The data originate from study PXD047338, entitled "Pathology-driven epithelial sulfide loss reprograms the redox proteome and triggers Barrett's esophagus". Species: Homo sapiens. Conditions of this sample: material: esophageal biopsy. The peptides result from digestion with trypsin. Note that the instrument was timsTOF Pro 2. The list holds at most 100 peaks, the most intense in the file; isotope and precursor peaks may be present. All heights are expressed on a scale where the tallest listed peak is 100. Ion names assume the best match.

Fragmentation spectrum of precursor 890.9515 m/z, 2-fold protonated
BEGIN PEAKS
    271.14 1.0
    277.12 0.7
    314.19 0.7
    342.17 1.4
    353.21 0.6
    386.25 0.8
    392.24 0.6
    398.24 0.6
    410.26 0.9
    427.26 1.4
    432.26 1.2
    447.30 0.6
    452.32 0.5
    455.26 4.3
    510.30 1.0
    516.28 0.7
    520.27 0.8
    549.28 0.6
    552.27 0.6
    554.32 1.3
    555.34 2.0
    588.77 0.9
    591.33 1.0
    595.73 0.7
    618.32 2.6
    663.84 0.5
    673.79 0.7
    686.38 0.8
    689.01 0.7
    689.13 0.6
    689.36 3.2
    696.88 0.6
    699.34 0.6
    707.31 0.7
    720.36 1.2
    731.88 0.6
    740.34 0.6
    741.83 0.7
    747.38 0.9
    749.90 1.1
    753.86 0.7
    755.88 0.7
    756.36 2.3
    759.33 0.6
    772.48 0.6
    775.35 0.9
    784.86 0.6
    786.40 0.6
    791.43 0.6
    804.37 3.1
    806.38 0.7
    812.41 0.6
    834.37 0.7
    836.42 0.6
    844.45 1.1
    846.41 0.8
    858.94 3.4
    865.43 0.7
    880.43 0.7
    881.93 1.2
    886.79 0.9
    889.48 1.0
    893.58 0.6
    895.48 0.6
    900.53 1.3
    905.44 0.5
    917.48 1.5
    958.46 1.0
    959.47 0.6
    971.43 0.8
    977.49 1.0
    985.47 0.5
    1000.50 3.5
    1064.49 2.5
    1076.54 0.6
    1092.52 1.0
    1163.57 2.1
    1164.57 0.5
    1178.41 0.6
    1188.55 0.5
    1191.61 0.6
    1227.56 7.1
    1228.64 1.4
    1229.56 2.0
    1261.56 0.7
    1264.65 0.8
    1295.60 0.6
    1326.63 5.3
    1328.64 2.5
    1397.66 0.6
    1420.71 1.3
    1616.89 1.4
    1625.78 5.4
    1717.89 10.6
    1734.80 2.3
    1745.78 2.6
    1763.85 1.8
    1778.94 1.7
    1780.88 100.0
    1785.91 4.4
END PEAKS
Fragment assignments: 271.14 = b(3); 342.17 = b(4); 398.24 = int. VNAI; 427.26 = a(5); 432.26 = y(3); 455.26 = b(5); 554.32 = b(6); 618.32 = y(5); 689.36 = y(6); 720.36 = y(12)^2+; 747.38 = y(13)-NH3^2+; 755.88 = y(13)^2+; 804.37 = y(7); 846.41 = b(8)-H2O; 858.94 = p-CH4SO^2+; 881.93 = p-H2O^2+; 917.48 = y(8); 977.49 = b(9); 1000.50 = y(9)-CH4SO; 1064.49 = y(9); 1092.52 = b(10); 1163.57 = b(11); 1164.57 = b(11) isotope; 1227.56 = y(10); 1326.63 = y(11); 1780.88 = p
Leading candidate: GVNAIVYM(ox)IDAADREK
Match probability: 99%
Could also be: none found
Formula: C76H125N21O26S
Theoretical neutral mass: 1779.8825 Da
Matched intensity: 64%
Bonds covered: 10 of 15
From protein: ADP-ribosylation factor-like protein 8B (ARL8B, Q9NVJ2)
Protein positions: 88-103
Organism: Homo sapiens
Residues the ladder does not order: G1-N3, A12-D13, R14-K16